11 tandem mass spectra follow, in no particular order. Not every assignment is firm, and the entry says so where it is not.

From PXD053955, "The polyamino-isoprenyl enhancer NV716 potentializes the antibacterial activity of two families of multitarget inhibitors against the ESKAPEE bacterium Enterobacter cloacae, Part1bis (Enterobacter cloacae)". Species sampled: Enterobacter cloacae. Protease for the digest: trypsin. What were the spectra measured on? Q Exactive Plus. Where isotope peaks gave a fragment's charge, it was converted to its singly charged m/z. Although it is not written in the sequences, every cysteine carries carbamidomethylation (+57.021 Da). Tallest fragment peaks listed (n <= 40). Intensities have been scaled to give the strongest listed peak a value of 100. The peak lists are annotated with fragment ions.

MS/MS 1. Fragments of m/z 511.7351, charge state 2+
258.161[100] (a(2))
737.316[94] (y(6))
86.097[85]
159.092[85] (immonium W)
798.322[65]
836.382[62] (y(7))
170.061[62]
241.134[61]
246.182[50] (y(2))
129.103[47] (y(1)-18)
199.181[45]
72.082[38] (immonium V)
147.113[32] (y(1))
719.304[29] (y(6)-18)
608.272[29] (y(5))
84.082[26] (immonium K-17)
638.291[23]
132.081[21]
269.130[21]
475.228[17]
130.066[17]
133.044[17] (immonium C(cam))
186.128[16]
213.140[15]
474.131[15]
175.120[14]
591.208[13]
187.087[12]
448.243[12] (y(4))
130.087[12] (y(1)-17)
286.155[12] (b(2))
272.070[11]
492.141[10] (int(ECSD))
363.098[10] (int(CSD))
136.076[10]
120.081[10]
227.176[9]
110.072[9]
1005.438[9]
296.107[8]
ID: WVECSDVK
Estimated probability: 99%
Calculated monoisotopic mass: 1021.4539 Da
Species: Enterobacter cloacae
Precursor neutral mass: 1021.456 Da
Stretches of unproven order: S5-D6

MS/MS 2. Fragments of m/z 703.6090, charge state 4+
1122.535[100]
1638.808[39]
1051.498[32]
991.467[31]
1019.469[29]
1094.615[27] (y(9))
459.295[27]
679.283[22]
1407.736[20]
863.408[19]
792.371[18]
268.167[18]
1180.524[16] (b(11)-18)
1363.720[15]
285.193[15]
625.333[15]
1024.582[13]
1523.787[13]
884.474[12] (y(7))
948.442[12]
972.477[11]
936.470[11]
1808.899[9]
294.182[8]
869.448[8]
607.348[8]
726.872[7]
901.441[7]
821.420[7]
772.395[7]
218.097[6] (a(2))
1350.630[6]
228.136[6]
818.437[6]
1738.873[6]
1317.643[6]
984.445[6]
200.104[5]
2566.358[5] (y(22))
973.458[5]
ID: NMVVDTHTANDFIMKPLPNHLFTR
Estimated probability: 60%
Precursor neutral mass: 2810.407 Da

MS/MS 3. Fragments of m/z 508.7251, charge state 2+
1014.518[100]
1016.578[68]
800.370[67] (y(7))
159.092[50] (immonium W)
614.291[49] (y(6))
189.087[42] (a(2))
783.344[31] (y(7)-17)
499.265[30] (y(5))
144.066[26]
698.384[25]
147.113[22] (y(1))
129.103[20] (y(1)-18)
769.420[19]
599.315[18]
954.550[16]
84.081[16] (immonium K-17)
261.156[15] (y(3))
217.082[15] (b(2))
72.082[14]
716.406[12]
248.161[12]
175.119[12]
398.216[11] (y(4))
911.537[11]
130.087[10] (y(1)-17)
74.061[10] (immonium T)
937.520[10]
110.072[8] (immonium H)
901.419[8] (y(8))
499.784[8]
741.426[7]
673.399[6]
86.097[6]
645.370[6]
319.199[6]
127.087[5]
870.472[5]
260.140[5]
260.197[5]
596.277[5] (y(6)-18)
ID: DTWDTHGGK
Estimated probability: 99%
Calculated monoisotopic mass: 1015.4359 Da
Precursor neutral mass: 1015.436 Da
Stretches of unproven order: none

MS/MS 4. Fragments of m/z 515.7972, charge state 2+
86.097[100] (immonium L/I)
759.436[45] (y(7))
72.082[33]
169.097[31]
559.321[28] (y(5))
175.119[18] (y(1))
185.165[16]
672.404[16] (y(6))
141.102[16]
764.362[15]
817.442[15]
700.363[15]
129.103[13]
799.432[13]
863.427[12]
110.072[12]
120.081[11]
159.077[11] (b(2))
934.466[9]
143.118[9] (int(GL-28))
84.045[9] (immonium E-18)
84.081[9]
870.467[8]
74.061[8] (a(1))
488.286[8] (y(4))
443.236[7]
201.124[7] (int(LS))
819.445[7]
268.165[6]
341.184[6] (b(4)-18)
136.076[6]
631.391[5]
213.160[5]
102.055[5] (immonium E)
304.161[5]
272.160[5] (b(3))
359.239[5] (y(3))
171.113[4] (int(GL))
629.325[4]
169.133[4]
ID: TGLSLAEIAR
Estimated probability: 99%
Calculated monoisotopic mass: 1029.5819 Da
Precursor neutral mass: 1029.580 Da
Stretches of unproven order: T1-G2, I8-A9

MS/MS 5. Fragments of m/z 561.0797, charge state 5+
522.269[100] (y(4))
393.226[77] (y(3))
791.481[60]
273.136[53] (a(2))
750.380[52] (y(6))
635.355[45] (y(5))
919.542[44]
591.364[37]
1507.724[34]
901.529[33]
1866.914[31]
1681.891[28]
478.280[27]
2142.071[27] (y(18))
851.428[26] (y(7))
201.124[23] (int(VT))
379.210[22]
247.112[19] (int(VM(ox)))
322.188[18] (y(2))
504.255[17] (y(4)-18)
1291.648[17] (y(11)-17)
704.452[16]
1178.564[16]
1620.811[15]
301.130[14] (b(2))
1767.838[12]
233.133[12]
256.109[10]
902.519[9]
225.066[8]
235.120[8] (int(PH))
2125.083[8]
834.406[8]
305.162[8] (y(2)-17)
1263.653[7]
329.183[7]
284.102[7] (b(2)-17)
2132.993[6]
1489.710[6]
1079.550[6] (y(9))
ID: NWVM(ox)IPHVTHFDKTDITDLEAFR
Estimated probability: 90%
Calculated monoisotopic mass: 2800.3643 Da
Precursor neutral mass: 2800.362 Da
Stretches of unproven order: N1-W2, V3-I5, P6-T14, D15-I16, F22-R23

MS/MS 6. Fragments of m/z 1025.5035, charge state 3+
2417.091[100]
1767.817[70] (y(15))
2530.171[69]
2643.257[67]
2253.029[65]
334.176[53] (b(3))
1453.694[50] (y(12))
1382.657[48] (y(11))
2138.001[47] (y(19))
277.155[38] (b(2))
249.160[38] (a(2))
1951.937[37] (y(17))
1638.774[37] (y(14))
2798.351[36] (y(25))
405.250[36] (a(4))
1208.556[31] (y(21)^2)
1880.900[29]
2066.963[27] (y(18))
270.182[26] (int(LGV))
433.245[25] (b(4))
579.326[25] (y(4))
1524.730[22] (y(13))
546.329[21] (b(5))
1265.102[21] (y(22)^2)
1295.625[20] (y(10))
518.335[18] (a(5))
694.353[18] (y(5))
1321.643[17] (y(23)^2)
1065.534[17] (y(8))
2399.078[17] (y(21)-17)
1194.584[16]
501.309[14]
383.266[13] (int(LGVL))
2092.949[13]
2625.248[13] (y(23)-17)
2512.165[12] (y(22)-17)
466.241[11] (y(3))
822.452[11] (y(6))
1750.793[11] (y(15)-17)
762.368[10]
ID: YLGVLLYDADAIENAASTENEKDLYQR
Estimated probability: 99%
Calculated monoisotopic mass: 3073.4880 Da
Species: Enterobacter cloacae
Precursor neutral mass: 3073.489 Da
Stretches of unproven order: Y1-L2, Y7-D8, A11-I12, T18-E19, N20-E21, Y25-R27

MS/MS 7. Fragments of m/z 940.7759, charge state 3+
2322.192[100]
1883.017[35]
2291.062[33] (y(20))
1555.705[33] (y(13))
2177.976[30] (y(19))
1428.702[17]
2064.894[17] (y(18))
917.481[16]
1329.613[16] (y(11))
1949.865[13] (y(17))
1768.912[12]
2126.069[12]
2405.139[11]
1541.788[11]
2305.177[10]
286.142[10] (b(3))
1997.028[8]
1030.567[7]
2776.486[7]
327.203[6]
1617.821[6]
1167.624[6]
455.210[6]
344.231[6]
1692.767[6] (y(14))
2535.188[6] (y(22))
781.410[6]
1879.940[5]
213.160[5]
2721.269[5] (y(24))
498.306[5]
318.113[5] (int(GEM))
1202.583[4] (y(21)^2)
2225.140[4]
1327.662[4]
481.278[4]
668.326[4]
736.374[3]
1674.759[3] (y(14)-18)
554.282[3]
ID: VGEMLLIDAGEHPEPESESNPWVER
Estimated probability: 90%
Calculated monoisotopic mass: 2819.3072 Da
Species: Enterobacter cloacae
Precursor neutral mass: 2819.306 Da
Stretches of unproven order: G2-E3, A9-E11, P13-E14, P15-R25

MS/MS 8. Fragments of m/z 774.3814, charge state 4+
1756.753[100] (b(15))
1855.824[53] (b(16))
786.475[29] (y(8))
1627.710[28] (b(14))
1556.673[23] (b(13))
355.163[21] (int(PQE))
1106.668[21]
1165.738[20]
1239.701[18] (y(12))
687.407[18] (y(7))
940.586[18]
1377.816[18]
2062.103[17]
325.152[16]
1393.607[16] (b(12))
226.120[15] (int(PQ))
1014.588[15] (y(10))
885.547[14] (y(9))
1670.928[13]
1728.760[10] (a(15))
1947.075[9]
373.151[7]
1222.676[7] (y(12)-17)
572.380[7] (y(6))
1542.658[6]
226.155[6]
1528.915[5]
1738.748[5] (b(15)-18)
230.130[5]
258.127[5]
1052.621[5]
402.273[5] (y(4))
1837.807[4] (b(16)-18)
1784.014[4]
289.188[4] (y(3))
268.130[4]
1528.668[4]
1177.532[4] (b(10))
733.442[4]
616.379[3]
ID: VDSIEDHIMHSEYAEVPQEVVDAVLAAK
Estimated probability: 90%
Calculated monoisotopic mass: 3093.4965 Da
Precursor neutral mass: 3093.496 Da
Stretches of unproven order: V1-H10, S11-E12, P17-Q18, A23-V24, A26-K28

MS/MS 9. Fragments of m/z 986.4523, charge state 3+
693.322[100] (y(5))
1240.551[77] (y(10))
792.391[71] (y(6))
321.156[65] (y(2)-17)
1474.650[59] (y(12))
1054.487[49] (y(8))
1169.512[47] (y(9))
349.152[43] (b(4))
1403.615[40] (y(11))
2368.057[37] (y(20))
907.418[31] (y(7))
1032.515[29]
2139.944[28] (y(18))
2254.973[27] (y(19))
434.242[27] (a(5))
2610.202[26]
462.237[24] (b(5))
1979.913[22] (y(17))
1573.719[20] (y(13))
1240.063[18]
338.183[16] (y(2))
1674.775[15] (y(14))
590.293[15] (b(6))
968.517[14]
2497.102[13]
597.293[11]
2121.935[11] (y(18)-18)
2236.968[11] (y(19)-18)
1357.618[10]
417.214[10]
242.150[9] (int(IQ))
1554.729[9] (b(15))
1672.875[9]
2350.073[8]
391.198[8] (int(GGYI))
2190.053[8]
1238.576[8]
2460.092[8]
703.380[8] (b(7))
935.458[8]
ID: AGGYIQIDCPAHTVAYADFDVPEEYR
Estimated probability: 99%
Calculated monoisotopic mass: 2956.3338 Da
Species: Enterobacter cloacae
Precursor neutral mass: 2956.335 Da
Stretches of unproven order: A1-Y4, P10-H12, P22-E24, Y25-R26

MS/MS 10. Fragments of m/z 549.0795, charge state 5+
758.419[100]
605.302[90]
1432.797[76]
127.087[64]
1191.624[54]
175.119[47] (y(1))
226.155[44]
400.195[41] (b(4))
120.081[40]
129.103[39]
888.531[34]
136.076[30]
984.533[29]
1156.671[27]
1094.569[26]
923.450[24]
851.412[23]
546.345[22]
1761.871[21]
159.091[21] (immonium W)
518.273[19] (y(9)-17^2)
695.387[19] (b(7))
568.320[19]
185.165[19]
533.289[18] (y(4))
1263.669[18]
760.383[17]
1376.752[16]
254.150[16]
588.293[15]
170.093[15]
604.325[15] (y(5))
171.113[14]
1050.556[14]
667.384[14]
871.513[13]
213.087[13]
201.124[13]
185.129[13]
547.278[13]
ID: RGDAPVVWVHDGERDHPTIALMNR
Estimated probability: 90%
Calculated monoisotopic mass: 2740.3616 Da
Species: Enterobacter cloacae
Precursor neutral mass: 2740.361 Da
Stretches of unproven order: R1-A4, P5-V7, W8-I19, L21-N23

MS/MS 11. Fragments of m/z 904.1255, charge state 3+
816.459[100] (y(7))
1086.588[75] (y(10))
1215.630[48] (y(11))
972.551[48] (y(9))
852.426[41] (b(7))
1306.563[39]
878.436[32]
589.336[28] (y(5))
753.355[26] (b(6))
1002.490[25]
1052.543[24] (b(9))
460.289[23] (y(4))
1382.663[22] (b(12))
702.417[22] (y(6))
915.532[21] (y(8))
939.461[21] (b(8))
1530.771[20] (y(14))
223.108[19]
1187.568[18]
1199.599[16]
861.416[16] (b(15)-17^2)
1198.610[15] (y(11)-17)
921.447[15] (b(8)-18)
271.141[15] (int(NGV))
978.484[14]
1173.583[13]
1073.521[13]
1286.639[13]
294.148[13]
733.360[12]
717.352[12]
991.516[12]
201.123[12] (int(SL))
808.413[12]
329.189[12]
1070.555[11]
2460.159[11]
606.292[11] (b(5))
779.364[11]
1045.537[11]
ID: DKYAQFVSLQSDLENGVNLEATIR
Estimated probability: 99%
Calculated monoisotopic mass: 2709.3610 Da
Precursor neutral mass: 2709.355 Da
Stretches of unproven order: D1-Q5, S11-D12, A21-R24